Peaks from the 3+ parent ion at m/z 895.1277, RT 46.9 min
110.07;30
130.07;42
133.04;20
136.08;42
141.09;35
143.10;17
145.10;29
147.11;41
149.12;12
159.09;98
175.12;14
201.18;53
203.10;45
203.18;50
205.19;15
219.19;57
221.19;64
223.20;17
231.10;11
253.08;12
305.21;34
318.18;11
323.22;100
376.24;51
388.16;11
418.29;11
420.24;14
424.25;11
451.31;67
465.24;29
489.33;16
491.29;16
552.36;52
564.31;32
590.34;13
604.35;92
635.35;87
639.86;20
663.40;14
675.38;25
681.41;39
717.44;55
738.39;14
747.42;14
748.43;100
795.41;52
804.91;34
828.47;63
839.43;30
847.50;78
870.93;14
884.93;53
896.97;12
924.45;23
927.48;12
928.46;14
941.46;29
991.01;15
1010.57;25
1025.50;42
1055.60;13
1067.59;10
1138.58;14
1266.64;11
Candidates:
1. [iTRAQ8plex]-C[Carbamidomethyl]VAIVYGGC[Carbamidomethyl]GGTENLFETK[iTRAQ8plex] (secure, 99%)
Chemical formula: C103[13C]14H187N29[15N]2O36S2 | Calculated monoisotopic mass: 2682.3607 Da | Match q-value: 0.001 | Residues the ladder does not order: G8-E13, N14-L15
What each peak is:
* 133.04 = imm(C(cam))
* 136.08 = imm(Y)
* 451.31 = y1+
* 465.24 = b1+
* 552.36 = y2+
* 564.31 = b2+
* 635.35 = b3+
* 663.40 = y3-H2O+
* 681.41 = y3+
* 748.43 = b4+
* 828.47 = y4+
* 847.50 = b5+
* 1010.57 = b6+
* 1055.60 = y6+
* 1067.59 = b7+
* 1266.64 = b9-H2O+

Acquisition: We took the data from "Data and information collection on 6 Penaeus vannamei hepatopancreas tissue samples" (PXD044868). The sample comes from Penaeus vannamei. The sample: material: hepatopancreas; treatment: white spot syndrome virus infection; time: 12 h post infection. The peptides come from proteins digested with trypsin. Acquisition instrument: Q Exactive HF.